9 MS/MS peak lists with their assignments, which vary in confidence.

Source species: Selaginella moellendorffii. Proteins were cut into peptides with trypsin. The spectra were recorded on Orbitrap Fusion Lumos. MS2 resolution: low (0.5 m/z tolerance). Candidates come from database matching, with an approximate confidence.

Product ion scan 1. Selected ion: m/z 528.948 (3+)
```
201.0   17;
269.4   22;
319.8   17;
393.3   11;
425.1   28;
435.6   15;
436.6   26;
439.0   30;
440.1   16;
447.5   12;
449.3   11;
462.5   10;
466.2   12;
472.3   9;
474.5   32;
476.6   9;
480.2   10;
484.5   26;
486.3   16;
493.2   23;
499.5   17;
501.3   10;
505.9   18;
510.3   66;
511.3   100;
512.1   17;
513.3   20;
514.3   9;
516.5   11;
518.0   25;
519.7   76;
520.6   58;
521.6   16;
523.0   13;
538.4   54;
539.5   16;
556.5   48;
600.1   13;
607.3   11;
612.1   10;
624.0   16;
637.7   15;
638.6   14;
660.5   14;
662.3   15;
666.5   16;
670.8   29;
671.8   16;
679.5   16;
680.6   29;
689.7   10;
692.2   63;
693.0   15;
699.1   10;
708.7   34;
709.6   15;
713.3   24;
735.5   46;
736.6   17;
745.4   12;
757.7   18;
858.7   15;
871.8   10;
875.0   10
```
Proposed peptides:
* APGKDPFYAVISYR isolated at M+1: 90%
Annotated peaks:
```
201.0   17 <?>;
269.4   22 <?>;
319.8   17 <?>;
393.3   11 <?>;
425.1   28 <y3>;
435.6   15 <?>;
436.6   26 <y7++>;
439.0   30 <b8++>;
440.1   16 <?>;
447.5   12 <?>;
449.3   11 <?>;
462.5   10 <?>;
466.2   12 <?>;
472.3   9 <?>;
474.5   32 <b9++>;
476.6   9 <?>;
480.2   10 <?>;
484.5   26 <?>;
486.3   16 <?>;
493.2   23 <?>;
499.5   17 <?>;
501.3   10 <?>;
505.9   18 <?>;
510.3   66 <?>;
511.3   100 <?>;
512.1   17 <?>;
513.3   20 <?>;
514.3   9 <?>;
516.5   11 <?>;
518.0   25 <?>;
519.7   76 <?>;
520.6   58 <?>;
521.6   16 <?>;
523.0   13 <p-H2O+++>;
538.4   54 <y4>;
539.5   16 <y4 iso1>;
556.5   48 <?>;
600.1   13 <?>;
607.3   11 <?>;
612.1   10 <?>;
624.0   16 <b12++>;
637.7   15 <?>;
638.6   14 <?>;
660.5   14 <?>;
662.3   15 <?>;
666.5   16 <?>;
670.8   29 <?>;
671.8   16 <?>;
679.5   16 <?>;
680.6   29 <?>;
689.7   10 <?>;
692.2   63 <?>;
693.0   15 <?>;
699.1   10 <?>;
708.7   34 <y12++ or y6>;
709.6   15 <?>;
713.3   24 <b7>;
735.5   46 <?>;
736.6   17 <?>;
745.4   12 <?>;
757.7   18 <?>;
858.7   15 <?>;
871.8   10 <?>;
875.0   10 <?>
```

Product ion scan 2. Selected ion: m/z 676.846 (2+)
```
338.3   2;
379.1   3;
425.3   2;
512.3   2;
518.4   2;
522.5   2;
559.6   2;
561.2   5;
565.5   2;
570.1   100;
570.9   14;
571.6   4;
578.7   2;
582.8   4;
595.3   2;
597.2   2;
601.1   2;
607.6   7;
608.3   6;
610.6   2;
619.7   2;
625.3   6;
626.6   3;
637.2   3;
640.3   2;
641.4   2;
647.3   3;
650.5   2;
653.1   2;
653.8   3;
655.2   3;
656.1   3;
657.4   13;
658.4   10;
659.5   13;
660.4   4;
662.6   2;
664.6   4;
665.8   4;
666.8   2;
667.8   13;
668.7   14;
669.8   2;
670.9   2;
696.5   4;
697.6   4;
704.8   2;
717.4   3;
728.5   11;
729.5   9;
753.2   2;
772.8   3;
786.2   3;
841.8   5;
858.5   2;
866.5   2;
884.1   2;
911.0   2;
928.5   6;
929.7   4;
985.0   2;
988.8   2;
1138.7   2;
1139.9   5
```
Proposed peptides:
* DVPLSLAN[+0.9840]GFYR: 90%
Annotated peaks:
```
338.3   2 <y2>;
379.1   3 <?>;
425.3   2 <b4>;
512.3   2 <b5>;
518.4   2 <?>;
522.5   2 <?>;
559.6   2 <?>;
561.2   5 <?>;
565.5   2 <?>;
570.1   100 <y10++>;
570.9   14 <?>;
571.6   4 <?>;
578.7   2 <?>;
582.8   4 <?>;
595.3   2 <?>;
597.2   2 <?>;
601.1   2 <?>;
607.6   7 <?>;
608.3   6 <?>;
610.6   2 <?>;
619.7   2 <?>;
625.3   6 <?>;
626.6   3 <?>;
637.2   3 <?>;
640.3   2 <y5-NH3>;
641.4   2 <?>;
647.3   3 <?>;
650.5   2 <?>;
653.1   2 <?>;
653.8   3 <?>;
655.2   3 <?>;
656.1   3 <?>;
657.4   13 <y5>;
658.4   10 <?>;
659.5   13 <?>;
660.4   4 <?>;
662.6   2 <?>;
664.6   4 <?>;
665.8   4 <?>;
666.8   2 <?>;
667.8   13 <p-H2O++>;
668.7   14 <?>;
669.8   2 <?>;
670.9   2 <?>;
696.5   4 <b7>;
697.6   4 <?>;
704.8   2 <?>;
717.4   3 <?>;
728.5   11 <y6>;
729.5   9 <?>;
753.2   2 <?>;
772.8   3 <?>;
786.2   3 <?>;
841.8   5 <?>;
858.5   2 <?>;
866.5   2 <?>;
884.1   2 <?>;
911.0   2 <?>;
928.5   6 <y8>;
929.7   4 <y8 iso1>;
985.0   2 <?>;
988.8   2 <?>;
1138.7   2 <y10>;
1139.9   5 <?>
```

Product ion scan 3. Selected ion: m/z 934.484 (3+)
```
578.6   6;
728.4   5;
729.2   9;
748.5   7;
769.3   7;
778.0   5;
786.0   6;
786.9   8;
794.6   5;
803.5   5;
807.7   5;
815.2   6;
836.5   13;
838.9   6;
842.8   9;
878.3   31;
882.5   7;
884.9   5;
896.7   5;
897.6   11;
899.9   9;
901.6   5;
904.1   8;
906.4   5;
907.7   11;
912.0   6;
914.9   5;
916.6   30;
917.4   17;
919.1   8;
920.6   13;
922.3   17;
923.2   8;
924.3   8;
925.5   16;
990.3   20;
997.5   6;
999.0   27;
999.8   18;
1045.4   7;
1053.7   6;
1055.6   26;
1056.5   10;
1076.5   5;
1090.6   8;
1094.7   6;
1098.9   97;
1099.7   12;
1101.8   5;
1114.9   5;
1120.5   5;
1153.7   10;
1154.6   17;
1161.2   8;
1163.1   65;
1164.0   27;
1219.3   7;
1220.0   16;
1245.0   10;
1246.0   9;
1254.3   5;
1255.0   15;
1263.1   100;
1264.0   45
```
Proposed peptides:
* LYSLQSIQLALEDGLGHTIGIEC[+57.0215]NR isolated at M+1: 45%
* LYSLQSIQ[+0.9840]LALEDGLGHTIGIEC[+57.0215]NR: 45%
Annotated peaks under the best match:
```
578.6   6 <?>;
728.4   5 <?>;
729.2   9 <b13-H2O++>;
748.5   7 <y6>;
769.3   7 <?>;
778.0   5 <?>;
786.0   6 <y14++>;
786.9   8 <?>;
794.6   5 <?>;
803.5   5 <?>;
807.7   5 <?>;
815.2   6 <?>;
836.5   13 <?>;
838.9   6 <?>;
842.8   9 <?>;
878.3   31 <y16++>;
882.5   7 <?>;
884.9   5 <?>;
896.7   5 <?>;
897.6   11 <?>;
899.9   9 <?>;
901.6   5 <?>;
904.1   8 <?>;
906.4   5 <?>;
907.7   11 <?>;
912.0   6 <?>;
914.9   5 <?>;
916.6   30 <b8-NH3>;
917.4   17 <b8-NH3 iso1>;
919.1   8 <?>;
920.6   13 <?>;
922.3   17 <?>;
923.2   8 <?>;
924.3   8 <?>;
925.5   16 <y17-H2O++>;
990.3   20 <?>;
997.5   6 <?>;
999.0   27 <y18++>;
999.8   18 <?>;
1045.4   7 <?>;
1053.7   6 <?>;
1055.6   26 <?>;
1056.5   10 <?>;
1076.5   5 <?>;
1090.6   8 <?>;
1094.7   6 <?>;
1098.9   97 <y20++>;
1099.7   12 <?>;
1101.8   5 <?>;
1114.9   5 <?>;
1120.5   5 <?>;
1153.7   10 <y21-H2O++>;
1154.6   17 <?>;
1161.2   8 <?>;
1163.1   65 <y21++>;
1164.0   27 <?>;
1219.3   7 <y22++>;
1220.0   16 <?>;
1245.0   10 <?>;
1246.0   9 <?>;
1254.3   5 <?>;
1255.0   15 <?>;
1263.1   100 <y23++>;
1264.0   45 <?>
```

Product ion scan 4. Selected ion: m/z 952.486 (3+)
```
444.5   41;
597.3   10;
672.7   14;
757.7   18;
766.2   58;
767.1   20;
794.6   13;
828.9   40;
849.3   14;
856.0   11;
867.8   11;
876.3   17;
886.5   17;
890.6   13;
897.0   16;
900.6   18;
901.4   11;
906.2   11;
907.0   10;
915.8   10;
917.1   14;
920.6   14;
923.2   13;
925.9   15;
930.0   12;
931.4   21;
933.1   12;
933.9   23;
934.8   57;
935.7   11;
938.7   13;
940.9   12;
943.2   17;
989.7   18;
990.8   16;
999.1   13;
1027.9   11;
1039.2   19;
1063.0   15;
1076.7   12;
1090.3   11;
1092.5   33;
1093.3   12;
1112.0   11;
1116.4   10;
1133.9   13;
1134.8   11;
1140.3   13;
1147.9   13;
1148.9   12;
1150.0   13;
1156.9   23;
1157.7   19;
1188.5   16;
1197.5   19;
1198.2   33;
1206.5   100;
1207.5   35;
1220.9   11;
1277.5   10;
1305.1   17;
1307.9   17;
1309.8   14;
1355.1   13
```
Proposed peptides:
* LNLHGIVSVESATM[+15.9949]VEEEEVEVPVTK isolated at M+1: 40%
Annotated peaks:
```
444.5   41 <y4>;
597.3   10 <?>;
672.7   14 <y6>;
757.7   18 <?>;
766.2   58 <?>;
767.1   20 <?>;
794.6   13 <?>;
828.9   40 <?>;
849.3   14 <b16++>;
856.0   11 <?>;
867.8   11 <?>;
876.3   17 <?>;
886.5   17 <?>;
890.6   13 <?>;
897.0   16 <y16++>;
900.6   18 <y8>;
901.4   11 <y8 iso1>;
906.2   11 <?>;
907.0   10 <?>;
915.8   10 <?>;
917.1   14 <?>;
920.6   14 <?>;
923.2   13 <?>;
925.9   15 <?>;
930.0   12 <?>;
931.4   21 <?>;
933.1   12 <?>;
933.9   23 <b9>;
934.8   57 <?>;
935.7   11 <?>;
938.7   13 <?>;
940.9   12 <?>;
943.2   17 <?>;
989.7   18 <?>;
990.8   16 <?>;
999.1   13 <?>;
1027.9   11 <?>;
1039.2   19 <?>;
1063.0   15 <?>;
1076.7   12 <?>;
1090.3   11 <?>;
1092.5   33 <b20++>;
1093.3   12 <?>;
1112.0   11 <?>;
1116.4   10 <?>;
1133.9   13 <?>;
1134.8   11 <?>;
1140.3   13 <?>;
1147.9   13 <?>;
1148.9   12 <?>;
1150.0   13 <b11>;
1156.9   23 <b21++>;
1157.7   19 <?>;
1188.5   16 <?>;
1197.5   19 <?>;
1198.2   33 <?>;
1206.5   100 <b22++>;
1207.5   35 <?>;
1220.9   11 <b12>;
1277.5   10 <?>;
1305.1   17 <?>;
1307.9   17 <?>;
1309.8   14 <?>;
1355.1   13 <b25++>
```

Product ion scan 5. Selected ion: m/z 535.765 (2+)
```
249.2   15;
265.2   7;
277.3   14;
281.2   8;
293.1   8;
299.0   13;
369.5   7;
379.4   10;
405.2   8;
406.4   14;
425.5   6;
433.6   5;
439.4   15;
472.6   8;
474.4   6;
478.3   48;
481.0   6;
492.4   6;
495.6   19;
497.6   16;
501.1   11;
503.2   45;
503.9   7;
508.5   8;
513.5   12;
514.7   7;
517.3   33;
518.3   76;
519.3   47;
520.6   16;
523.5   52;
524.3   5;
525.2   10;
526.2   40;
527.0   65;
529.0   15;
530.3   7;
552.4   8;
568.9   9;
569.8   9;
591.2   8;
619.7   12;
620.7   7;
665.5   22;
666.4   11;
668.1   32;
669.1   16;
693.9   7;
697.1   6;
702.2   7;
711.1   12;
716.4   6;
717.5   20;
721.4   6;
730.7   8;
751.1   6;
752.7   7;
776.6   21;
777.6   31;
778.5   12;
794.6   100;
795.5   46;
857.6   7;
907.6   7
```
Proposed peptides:
* YIELM[+15.9949]ETR: 99%
Annotated peaks:
```
249.2   15 <a2>;
265.2   7 <?>;
277.3   14 <b2>;
281.2   8 <?>;
293.1   8 <?>;
299.0   13 <?>;
369.5   7 <?>;
379.4   10 <?>;
405.2   8 <?>;
406.4   14 <b3>;
425.5   6 <?>;
433.6   5 <?>;
439.4   15 <?>;
472.6   8 <?>;
474.4   6 <?>;
478.3   48 <?>;
481.0   6 <?>;
492.4   6 <?>;
495.6   19 <?>;
497.6   16 <?>;
501.1   11 <?>;
503.2   45 <?>;
503.9   7 <?>;
508.5   8 <?>;
513.5   12 <?>;
514.7   7 <?>;
517.3   33 <?>;
518.3   76 <?>;
519.3   47 <?>;
520.6   16 <?>;
523.5   52 <?>;
524.3   5 <?>;
525.2   10 <?>;
526.2   40 <?>;
527.0   65 <p-H2O++>;
529.0   15 <?>;
530.3   7 <?>;
552.4   8 <y4>;
568.9   9 <?>;
569.8   9 <?>;
591.2   8 <?>;
619.7   12 <?>;
620.7   7 <?>;
665.5   22 <y5>;
666.4   11 <?>;
668.1   32 <?>;
669.1   16 <?>;
693.9   7 <?>;
697.1   6 <?>;
702.2   7 <?>;
711.1   12 <?>;
716.4   6 <?>;
717.5   20 <?>;
721.4   6 <?>;
730.7   8 <?>;
751.1   6 <?>;
752.7   7 <?>;
776.6   21 <?>;
777.6   31 <?>;
778.5   12 <?>;
794.6   100 <y6>;
795.5   46 <?>;
857.6   7 <?>;
907.6   7 <y7>
```

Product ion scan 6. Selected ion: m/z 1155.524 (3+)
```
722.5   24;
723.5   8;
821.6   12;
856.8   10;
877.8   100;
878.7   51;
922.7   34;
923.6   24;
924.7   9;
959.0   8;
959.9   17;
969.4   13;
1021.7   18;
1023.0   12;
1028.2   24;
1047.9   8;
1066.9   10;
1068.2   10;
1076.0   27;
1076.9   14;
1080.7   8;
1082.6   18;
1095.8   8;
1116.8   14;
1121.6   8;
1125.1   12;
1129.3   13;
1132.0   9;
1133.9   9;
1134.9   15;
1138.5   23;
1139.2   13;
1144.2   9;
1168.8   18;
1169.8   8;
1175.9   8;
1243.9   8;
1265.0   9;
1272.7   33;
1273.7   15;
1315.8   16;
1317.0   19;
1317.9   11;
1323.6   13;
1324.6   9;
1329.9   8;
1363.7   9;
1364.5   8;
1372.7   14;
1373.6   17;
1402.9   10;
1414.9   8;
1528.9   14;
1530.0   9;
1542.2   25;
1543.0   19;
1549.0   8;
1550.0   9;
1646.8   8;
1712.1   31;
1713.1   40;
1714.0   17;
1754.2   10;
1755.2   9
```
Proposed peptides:
* GYYPVW[+31.9898]QHLENEYPGANVM[+15.9949]FVTVTDDESR: 30%
Annotated peaks:
```
722.5   24 <y6>;
723.5   8 <y6 iso1>;
821.6   12 <y7>;
856.8   10 <b13++>;
877.8   100 <y16++>;
878.7   51 <?>;
922.7   34 <y8>;
923.6   24 <y8 iso1>;
924.7   9 <?>;
959.0   8 <y17++>;
959.9   17 <?>;
969.4   13 <b16++>;
1021.7   18 <y9>;
1023.0   12 <?>;
1028.2   24 <y26+++>;
1047.9   8 <?>;
1066.9   10 <b18-H2O++>;
1068.2   10 <?>;
1076.0   27 <?>;
1076.9   14 <?>;
1080.7   8 <y19++>;
1082.6   18 <y27+++>;
1095.8   8 <?>;
1116.8   14 <?>;
1121.6   8 <?>;
1125.1   12 <?>;
1129.3   13 <?>;
1132.0   9 <?>;
1133.9   9 <?>;
1134.9   15 <?>;
1138.5   23 <?>;
1139.2   13 <?>;
1144.2   9 <?>;
1168.8   18 <y10>;
1169.8   8 <y10 iso1>;
1175.9   8 <?>;
1243.9   8 <?>;
1265.0   9 <?>;
1272.7   33 <?>;
1273.7   15 <?>;
1315.8   16 <y11>;
1317.0   19 <?>;
1317.9   11 <?>;
1323.6   13 <?>;
1324.6   9 <?>;
1329.9   8 <?>;
1363.7   9 <?>;
1364.5   8 <?>;
1372.7   14 <?>;
1373.6   17 <?>;
1402.9   10 <?>;
1414.9   8 <y12>;
1528.9   14 <y13>;
1530.0   9 <y13 iso1>;
1542.2   25 <?>;
1543.0   19 <?>;
1549.0   8 <b12>;
1550.0   9 <b12 iso1>;
1646.8   8 <?>;
1712.1   31 <b13>;
1713.1   40 <b13 iso1>;
1714.0   17 <?>;
1754.2   10 <?>;
1755.2   9 <?>
```

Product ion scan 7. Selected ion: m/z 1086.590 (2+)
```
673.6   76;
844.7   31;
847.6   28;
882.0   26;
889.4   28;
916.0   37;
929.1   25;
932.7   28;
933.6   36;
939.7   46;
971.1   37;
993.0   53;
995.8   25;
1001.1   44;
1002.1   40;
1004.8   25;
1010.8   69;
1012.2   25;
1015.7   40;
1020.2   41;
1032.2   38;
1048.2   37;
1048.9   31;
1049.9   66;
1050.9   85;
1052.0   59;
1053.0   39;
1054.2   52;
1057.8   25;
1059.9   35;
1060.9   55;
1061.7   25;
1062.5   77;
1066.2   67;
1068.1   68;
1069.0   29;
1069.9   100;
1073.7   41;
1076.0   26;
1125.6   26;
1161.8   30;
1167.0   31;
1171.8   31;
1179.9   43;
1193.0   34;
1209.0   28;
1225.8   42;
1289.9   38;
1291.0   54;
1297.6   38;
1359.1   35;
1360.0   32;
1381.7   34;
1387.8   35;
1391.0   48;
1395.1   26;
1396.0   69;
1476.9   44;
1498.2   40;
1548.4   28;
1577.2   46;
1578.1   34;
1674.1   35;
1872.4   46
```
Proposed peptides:
* AVKPVVTSVEVEGSDGAIGSIR isolated at M+2: 60%
Annotated peaks:
```
673.6   76 <y7>;
844.7   31 <?>;
847.6   28 <?>;
882.0   26 <b9>;
889.4   28 <?>;
916.0   37 <?>;
929.1   25 <?>;
932.7   28 <y10>;
933.6   36 <?>;
939.7   46 <?>;
971.1   37 <?>;
993.0   53 <?>;
995.8   25 <?>;
1001.1   44 <?>;
1002.1   40 <?>;
1004.8   25 <?>;
1010.8   69 <b10>;
1012.2   25 <?>;
1015.7   40 <?>;
1020.2   41 <?>;
1032.2   38 <?>;
1048.2   37 <?>;
1048.9   31 <?>;
1049.9   66 <?>;
1050.9   85 <?>;
1052.0   59 <?>;
1053.0   39 <?>;
1054.2   52 <?>;
1057.8   25 <?>;
1059.9   35 <?>;
1060.9   55 <?>;
1061.7   25 <?>;
1062.5   77 <?>;
1066.2   67 <?>;
1068.1   68 <?>;
1069.0   29 <?>;
1069.9   100 <?>;
1073.7   41 <?>;
1076.0   26 <?>;
1125.6   26 <?>;
1161.8   30 <?>;
1167.0   31 <?>;
1171.8   31 <?>;
1179.9   43 <?>;
1193.0   34 <?>;
1209.0   28 <?>;
1225.8   42 <?>;
1289.9   38 <y13>;
1291.0   54 <?>;
1297.6   38 <?>;
1359.1   35 <?>;
1360.0   32 <?>;
1381.7   34 <?>;
1387.8   35 <?>;
1391.0   48 <?>;
1395.1   26 <?>;
1396.0   69 <?>;
1476.9   44 <?>;
1498.2   40 <b15>;
1548.4   28 <?>;
1577.2   46 <y16>;
1578.1   34 <y16 iso1>;
1674.1   35 <?>;
1872.4   46 <y19>
```

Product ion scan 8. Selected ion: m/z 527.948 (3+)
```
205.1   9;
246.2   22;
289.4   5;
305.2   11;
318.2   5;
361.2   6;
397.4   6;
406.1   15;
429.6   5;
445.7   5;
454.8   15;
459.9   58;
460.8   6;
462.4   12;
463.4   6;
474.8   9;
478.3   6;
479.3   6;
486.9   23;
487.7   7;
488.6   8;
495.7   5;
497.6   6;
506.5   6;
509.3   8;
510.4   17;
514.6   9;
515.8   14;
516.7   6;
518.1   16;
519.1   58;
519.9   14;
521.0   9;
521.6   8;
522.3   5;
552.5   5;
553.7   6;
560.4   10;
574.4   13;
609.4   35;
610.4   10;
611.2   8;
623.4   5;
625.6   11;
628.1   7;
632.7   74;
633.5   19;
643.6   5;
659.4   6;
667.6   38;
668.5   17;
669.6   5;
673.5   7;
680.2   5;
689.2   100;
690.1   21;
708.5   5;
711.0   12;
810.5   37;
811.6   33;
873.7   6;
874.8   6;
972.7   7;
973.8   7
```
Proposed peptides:
* GFLC[+57.0215]KPGLVFTDAR isolated at M+1: 99%
Annotated peaks:
```
205.1   9 <b2>;
246.2   22 <y2>;
289.4   5 <?>;
305.2   11 <y5++>;
318.2   5 <b3>;
361.2   6 <y3>;
397.4   6 <?>;
406.1   15 <?>;
429.6   5 <?>;
445.7   5 <?>;
454.8   15 <?>;
459.9   58 <y12+++>;
460.8   6 <?>;
462.4   12 <y4>;
463.4   6 <?>;
474.8   9 <?>;
478.3   6 <b4>;
479.3   6 <?>;
486.9   23 <b9++>;
487.7   7 <?>;
488.6   8 <y9++>;
495.7   5 <?>;
497.6   6 <?>;
506.5   6 <?>;
509.3   8 <?>;
510.4   17 <?>;
514.6   9 <?>;
515.8   14 <?>;
516.7   6 <?>;
518.1   16 <?>;
519.1   58 <?>;
519.9   14 <?>;
521.0   9 <?>;
521.6   8 <?>;
522.3   5 <?>;
552.5   5 <y10++>;
553.7   6 <?>;
560.4   10 <b10++>;
574.4   13 <?>;
609.4   35 <y5>;
610.4   10 <y5 iso1>;
611.2   8 <?>;
623.4   5 <?>;
625.6   11 <?>;
628.1   7 <?>;
632.7   74 <y11++>;
633.5   19 <?>;
643.6   5 <?>;
659.4   6 <?>;
667.6   38 <?>;
668.5   17 <?>;
669.6   5 <?>;
673.5   7 <?>;
680.2   5 <?>;
689.2   100 <y12++>;
690.1   21 <?>;
708.5   5 <y6>;
711.0   12 <?>;
810.5   37 <?>;
811.6   33 <?>;
873.7   6 <b8>;
874.8   6 <?>;
972.7   7 <b9>;
973.8   7 <?>
```

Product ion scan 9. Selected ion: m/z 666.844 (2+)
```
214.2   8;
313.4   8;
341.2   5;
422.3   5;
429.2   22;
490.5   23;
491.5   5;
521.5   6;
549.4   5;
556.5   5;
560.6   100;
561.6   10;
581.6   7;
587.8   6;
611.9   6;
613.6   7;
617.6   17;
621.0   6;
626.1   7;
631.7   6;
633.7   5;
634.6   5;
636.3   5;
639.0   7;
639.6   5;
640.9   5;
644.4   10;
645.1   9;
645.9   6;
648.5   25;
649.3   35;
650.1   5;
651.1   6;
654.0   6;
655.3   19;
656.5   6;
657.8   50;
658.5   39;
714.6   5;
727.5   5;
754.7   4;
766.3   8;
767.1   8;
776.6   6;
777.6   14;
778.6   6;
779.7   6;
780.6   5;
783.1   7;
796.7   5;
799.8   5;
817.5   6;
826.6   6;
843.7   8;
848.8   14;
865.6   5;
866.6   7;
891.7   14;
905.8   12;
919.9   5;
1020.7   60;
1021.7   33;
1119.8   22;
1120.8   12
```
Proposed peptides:
* VNVN[+0.9840]GADTAPVFK: 98%
Annotated peaks:
```
214.2   8 <b2>;
313.4   8 <b3>;
341.2   5 <?>;
422.3   5 <?>;
429.2   22 <?>;
490.5   23 <y4>;
491.5   5 <y4 iso1>;
521.5   6 <?>;
549.4   5 <?>;
556.5   5 <b6>;
560.6   100 <y11++>;
561.6   10 <y5>;
581.6   7 <?>;
587.8   6 <?>;
611.9   6 <?>;
613.6   7 <?>;
617.6   17 <y12++>;
621.0   6 <?>;
626.1   7 <?>;
631.7   6 <?>;
633.7   5 <?>;
634.6   5 <?>;
636.3   5 <?>;
639.0   7 <?>;
639.6   5 <?>;
640.9   5 <?>;
644.4   10 <?>;
645.1   9 <?>;
645.9   6 <?>;
648.5   25 <?>;
649.3   35 <?>;
650.1   5 <?>;
651.1   6 <?>;
654.0   6 <?>;
655.3   19 <?>;
656.5   6 <?>;
657.8   50 <p-H2O++>;
658.5   39 <?>;
714.6   5 <?>;
727.5   5 <?>;
754.7   4 <?>;
766.3   8 <?>;
767.1   8 <?>;
776.6   6 <?>;
777.6   14 <y7>;
778.6   6 <y7 iso1>;
779.7   6 <?>;
780.6   5 <?>;
783.1   7 <?>;
796.7   5 <?>;
799.8   5 <?>;
817.5   6 <?>;
826.6   6 <b9-NH3>;
843.7   8 <b9>;
848.8   14 <y8>;
865.6   5 <?>;
866.6   7 <?>;
891.7   14 <?>;
905.8   12 <y9>;
919.9   5 <?>;
1020.7   60 <y10>;
1021.7   33 <y10 iso1>;
1119.8   22 <y11>;
1120.8   12 <y11 iso1>
```